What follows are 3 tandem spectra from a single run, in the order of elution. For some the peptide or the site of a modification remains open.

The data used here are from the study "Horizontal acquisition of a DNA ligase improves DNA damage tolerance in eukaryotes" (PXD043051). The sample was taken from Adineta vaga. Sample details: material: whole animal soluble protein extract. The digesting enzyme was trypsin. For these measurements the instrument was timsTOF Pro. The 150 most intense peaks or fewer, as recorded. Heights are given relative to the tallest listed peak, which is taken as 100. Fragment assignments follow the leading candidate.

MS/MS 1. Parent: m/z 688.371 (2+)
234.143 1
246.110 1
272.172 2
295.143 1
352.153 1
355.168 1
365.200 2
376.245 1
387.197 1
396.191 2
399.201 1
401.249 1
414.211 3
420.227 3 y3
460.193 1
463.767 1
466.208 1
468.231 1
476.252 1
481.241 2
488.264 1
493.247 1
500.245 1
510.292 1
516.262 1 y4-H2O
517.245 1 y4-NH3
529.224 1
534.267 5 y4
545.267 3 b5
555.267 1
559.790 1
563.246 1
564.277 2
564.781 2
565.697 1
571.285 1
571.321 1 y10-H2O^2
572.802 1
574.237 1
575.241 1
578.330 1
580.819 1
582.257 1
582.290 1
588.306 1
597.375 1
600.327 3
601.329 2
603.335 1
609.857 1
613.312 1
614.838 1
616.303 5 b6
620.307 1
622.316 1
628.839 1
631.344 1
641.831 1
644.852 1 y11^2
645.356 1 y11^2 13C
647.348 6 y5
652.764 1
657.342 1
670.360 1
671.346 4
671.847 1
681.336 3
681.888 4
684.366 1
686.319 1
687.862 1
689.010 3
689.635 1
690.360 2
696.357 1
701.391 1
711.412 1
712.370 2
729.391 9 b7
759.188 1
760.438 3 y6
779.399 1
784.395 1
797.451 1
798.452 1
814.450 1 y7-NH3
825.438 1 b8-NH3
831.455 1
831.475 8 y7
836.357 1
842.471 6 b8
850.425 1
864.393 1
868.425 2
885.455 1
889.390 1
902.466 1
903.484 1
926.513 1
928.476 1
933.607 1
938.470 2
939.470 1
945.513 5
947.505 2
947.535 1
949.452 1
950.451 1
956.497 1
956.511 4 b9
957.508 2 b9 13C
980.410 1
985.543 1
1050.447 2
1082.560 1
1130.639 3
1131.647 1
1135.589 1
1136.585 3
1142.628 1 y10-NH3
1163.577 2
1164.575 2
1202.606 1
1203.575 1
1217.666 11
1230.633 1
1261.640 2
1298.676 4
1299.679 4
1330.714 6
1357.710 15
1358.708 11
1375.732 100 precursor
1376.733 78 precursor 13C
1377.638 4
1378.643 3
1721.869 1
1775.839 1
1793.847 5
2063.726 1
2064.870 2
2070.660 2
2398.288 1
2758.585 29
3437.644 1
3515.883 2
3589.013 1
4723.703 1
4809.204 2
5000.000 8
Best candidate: SEQVTALLNC[Carbamidomethyl]LK (0.80)

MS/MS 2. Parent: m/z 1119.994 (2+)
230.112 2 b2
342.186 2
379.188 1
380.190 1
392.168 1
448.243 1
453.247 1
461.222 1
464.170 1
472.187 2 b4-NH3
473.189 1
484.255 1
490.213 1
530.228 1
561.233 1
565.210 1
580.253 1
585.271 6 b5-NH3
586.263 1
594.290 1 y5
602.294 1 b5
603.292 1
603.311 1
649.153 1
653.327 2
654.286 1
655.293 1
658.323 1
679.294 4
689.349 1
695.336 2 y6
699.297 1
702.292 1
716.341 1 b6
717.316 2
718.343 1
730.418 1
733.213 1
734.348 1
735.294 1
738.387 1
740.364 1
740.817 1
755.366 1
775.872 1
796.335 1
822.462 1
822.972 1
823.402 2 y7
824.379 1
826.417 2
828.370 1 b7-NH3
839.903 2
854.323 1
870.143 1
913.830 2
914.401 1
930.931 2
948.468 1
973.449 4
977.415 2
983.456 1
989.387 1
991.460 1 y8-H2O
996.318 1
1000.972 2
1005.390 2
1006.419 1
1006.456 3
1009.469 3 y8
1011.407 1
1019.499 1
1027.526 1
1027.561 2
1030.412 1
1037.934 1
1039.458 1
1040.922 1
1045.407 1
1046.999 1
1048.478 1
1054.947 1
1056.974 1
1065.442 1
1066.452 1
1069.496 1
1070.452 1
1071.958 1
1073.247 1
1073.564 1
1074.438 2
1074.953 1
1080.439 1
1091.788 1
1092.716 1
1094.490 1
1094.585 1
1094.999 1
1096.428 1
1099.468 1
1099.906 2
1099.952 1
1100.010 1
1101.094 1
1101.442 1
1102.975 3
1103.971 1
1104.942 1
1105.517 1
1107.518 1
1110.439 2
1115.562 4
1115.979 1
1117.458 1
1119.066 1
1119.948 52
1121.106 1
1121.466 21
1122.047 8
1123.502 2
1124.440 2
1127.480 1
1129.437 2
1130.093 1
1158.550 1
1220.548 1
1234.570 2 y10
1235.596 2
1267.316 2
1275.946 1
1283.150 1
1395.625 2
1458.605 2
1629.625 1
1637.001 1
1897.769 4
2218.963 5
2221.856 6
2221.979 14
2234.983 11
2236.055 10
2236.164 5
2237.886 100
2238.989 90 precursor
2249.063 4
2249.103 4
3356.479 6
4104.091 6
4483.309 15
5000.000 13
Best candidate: QTC[Carbamidomethyl]VINEC[Carbamidomethyl]PQWQTSSWSK (0.65)

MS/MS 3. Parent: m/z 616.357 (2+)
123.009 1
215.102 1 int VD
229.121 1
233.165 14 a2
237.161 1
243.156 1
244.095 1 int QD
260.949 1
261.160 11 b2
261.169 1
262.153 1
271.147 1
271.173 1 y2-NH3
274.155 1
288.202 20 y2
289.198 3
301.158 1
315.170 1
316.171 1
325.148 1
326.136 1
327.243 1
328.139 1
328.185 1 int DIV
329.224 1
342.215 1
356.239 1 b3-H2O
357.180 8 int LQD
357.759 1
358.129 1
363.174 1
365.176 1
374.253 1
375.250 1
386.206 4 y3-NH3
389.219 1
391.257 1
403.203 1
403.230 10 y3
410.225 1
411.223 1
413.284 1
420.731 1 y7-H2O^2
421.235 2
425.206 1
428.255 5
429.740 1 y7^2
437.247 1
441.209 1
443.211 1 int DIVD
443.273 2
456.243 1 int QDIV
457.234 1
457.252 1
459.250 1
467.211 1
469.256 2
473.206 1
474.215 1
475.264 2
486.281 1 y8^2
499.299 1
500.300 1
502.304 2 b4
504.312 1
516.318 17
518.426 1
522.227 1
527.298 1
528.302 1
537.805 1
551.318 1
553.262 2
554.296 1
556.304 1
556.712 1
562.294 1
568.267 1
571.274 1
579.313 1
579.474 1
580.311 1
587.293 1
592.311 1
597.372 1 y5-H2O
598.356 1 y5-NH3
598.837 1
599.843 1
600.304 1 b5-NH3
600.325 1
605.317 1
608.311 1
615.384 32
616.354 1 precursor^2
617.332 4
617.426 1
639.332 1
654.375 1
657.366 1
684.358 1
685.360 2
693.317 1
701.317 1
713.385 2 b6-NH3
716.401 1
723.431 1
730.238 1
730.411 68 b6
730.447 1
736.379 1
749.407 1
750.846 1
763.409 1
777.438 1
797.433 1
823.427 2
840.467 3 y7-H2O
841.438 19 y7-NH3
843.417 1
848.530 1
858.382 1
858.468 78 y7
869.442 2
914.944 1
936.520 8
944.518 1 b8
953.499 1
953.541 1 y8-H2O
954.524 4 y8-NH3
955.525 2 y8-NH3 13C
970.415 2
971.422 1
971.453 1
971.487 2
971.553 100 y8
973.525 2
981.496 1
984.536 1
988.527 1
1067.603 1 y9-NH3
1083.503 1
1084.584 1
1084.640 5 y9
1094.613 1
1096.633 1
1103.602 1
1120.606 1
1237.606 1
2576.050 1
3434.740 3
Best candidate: FILQDIVDLR (0.99)
Theoretical neutral mass: 1230.6972 Da; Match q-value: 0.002